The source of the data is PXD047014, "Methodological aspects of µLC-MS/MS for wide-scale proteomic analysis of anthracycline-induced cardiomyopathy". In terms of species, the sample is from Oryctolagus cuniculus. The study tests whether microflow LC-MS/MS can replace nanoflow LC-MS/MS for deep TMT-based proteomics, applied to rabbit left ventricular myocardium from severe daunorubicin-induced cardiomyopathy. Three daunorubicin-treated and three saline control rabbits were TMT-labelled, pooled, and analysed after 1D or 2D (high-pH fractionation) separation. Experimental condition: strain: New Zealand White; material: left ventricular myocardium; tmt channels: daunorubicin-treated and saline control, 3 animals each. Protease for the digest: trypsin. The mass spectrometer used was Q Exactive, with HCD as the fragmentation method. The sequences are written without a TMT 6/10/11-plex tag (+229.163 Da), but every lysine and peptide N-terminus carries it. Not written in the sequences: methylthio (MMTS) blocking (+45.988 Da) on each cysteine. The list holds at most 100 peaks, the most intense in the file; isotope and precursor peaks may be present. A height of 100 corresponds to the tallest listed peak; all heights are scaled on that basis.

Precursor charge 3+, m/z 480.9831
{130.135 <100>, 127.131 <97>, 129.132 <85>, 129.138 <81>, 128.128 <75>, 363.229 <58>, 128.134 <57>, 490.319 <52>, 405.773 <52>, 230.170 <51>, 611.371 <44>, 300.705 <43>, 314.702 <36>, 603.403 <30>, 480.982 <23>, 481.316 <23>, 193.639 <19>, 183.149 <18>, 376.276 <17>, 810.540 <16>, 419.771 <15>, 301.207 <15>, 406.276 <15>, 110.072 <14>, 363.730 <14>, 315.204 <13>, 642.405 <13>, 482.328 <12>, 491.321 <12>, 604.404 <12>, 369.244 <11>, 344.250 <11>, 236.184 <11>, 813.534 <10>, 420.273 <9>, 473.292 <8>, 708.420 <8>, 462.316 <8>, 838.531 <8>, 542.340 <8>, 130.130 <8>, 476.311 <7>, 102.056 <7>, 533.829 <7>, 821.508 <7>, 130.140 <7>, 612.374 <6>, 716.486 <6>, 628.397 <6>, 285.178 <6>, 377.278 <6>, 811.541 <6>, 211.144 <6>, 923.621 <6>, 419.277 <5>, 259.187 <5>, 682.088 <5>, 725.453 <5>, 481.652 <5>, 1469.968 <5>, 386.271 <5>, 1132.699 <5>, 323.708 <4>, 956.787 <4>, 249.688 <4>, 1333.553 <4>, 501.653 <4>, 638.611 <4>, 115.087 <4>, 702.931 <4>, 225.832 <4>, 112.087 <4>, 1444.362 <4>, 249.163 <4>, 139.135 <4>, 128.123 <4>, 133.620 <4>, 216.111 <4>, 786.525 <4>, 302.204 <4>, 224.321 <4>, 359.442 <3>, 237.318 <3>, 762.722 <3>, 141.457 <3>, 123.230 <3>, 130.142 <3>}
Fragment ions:
y1 +K 376.276
y2 +N 490.319
y3 +I 603.403
y3++ 302.204
y4 +I 716.486
y5 +P 813.534
b1 +R 386.271
b1++ 193.639
b3 +LE 628.397
b3++ 314.702
b4 +P 725.453
b4++ 363.229
b5 +I 838.531
b5++ 419.771
b6++ +I 476.311
y2-NH3 473.292
b3-NH3 611.371
b4-NH3 708.420
b5-NH3 821.508
a5 810.540
parent+++ 480.982
PI-CO internal 183.149
PI internal 211.144
imm. E 102.056
imm. R-NH3 112.087
tag ion 230.170
tag reporter 127.131
tag reporter 128.123
tag reporter 128.128
tag reporter 128.134
tag reporter 129.132
tag reporter 129.138
tag reporter 130.130
tag reporter 130.135
tag reporter 130.140
tag reporter 130.142
b3++ iso1 315.204
b4++ iso1 363.730
y1 iso1 377.278
b5++ iso1 420.273
parent+++ iso1 481.316
parent+++ iso2 481.652
y2 iso1 491.321
y3 iso1 604.404
b3-NH3 iso1 612.374
a5 iso1 811.541
Call: RLEPIINK
Reliability: secure
Formula: C60[13C]8H119N15[15N]2O16; Mass error: +3.1 ppm; Share of listed intensity explained: 77%; Backbone bonds with an ion: 6 of 7; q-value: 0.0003; Source protein: Aldehyde oxidase 1 (AOX1, P80456); Position in protein: 1105-1112; Taxon: Oryctolagus cuniculus; Neutral mass: 1439.927 Da; Residues whose order the peaks leave open: L2-E3